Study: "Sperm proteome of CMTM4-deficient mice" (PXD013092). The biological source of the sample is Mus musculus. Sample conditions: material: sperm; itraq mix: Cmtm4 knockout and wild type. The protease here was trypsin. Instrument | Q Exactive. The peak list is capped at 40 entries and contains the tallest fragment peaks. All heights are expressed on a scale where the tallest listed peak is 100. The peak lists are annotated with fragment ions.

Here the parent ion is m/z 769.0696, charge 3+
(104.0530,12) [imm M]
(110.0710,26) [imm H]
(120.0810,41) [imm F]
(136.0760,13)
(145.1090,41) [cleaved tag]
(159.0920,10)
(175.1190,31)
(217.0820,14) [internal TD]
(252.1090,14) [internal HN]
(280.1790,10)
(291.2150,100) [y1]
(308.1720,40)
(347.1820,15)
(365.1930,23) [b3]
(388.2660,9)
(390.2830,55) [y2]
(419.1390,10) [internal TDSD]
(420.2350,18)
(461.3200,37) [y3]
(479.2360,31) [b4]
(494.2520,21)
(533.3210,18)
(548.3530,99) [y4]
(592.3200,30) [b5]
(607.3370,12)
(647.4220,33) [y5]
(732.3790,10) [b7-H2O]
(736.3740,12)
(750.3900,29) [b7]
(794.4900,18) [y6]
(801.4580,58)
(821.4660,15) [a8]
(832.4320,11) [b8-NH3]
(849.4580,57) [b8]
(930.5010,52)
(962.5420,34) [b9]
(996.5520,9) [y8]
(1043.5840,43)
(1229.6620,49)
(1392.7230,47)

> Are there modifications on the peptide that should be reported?
Affirmative: an iTRAQ 4-plex tag on K20.

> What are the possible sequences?
NLHNITGVLMTDSDFVSAVK(itraq4), probability 99%